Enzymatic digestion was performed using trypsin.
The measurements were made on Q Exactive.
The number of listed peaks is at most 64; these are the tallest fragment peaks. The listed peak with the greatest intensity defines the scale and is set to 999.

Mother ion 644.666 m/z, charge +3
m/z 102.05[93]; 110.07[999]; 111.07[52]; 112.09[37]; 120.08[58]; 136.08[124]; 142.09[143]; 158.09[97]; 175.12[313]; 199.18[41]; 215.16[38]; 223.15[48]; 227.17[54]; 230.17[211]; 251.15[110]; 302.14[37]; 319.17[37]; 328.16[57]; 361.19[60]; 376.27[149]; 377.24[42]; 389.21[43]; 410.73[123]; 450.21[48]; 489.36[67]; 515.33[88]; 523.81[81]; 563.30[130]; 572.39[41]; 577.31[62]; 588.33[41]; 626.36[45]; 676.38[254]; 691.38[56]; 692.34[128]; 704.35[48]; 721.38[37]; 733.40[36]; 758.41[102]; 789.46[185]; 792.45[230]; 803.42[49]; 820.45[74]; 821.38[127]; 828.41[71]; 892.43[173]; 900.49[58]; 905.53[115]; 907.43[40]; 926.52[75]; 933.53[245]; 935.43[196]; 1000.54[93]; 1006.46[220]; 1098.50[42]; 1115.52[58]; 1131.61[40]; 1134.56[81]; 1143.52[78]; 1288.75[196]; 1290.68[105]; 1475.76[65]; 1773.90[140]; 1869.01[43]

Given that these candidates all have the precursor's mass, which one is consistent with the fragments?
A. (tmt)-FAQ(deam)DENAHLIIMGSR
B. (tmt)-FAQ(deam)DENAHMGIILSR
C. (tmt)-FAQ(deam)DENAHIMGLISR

Selected: A, (tmt)-FAQ(deam)DENAHLIIMGSR. Matched b and y fragment ions: 14 for A, 10 for B and 11 for C.

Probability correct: 0.98
Fragment ions: 102.05 imm. E | 110.07 imm. H | 112.09 imm. R-NH3 | 120.08 imm. F | 158.09 y1-NH3 | 175.12 y1 | 199.18 int LI-CO | 223.15 int HL-CO | 227.17 int LI | 230.17 intact tag | 251.15 int HL | 302.14 y3-NH3 | 319.17 y3 | 377.24 b1 | 450.21 y4 | 563.30 y5 | 577.31 b3 | 676.38 y6 | 692.34 b4 | 789.46 y7 | 821.38 b5 | 907.43 a6 | 926.52 y8 | 935.43 b6 | 1006.46 b7 | 1115.52 a8 | 1143.52 b8